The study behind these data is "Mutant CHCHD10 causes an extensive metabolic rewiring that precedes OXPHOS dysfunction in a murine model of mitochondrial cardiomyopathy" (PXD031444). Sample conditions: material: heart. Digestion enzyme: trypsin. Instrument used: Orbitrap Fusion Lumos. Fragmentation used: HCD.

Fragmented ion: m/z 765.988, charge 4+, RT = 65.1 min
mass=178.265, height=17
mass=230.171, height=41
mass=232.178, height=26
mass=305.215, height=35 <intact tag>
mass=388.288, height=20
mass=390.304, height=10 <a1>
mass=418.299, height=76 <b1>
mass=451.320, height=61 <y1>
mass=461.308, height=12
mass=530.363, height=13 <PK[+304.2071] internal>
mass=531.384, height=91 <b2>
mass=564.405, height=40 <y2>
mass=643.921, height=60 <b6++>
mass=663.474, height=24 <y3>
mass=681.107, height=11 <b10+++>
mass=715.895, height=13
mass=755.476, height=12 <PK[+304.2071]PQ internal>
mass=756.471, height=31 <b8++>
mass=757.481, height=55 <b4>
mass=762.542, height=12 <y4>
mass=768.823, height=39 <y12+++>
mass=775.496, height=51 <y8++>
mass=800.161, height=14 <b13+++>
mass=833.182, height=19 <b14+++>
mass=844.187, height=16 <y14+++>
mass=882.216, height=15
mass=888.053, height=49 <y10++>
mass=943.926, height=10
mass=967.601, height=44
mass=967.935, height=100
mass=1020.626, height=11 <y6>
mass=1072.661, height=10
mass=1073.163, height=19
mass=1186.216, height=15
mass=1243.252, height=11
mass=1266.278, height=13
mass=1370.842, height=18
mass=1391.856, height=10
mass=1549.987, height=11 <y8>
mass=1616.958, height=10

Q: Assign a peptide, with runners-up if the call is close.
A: [+304.2071]-LLPEPK[+304.2071]PQPK[+304.2071]EEVVLK[+304.2071]
Probability: 99%

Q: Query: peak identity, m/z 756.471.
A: The signal at m/z 756.471 corresponds to b8++, namely the first 8 residues (LLPEPKPQ), charge 2+.

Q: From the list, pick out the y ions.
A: y1, y2, y3, y4, y6, y8, y10, y12 and y14.

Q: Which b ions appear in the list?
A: b1, b2, b4, b6, b8, b10, b13 and b14.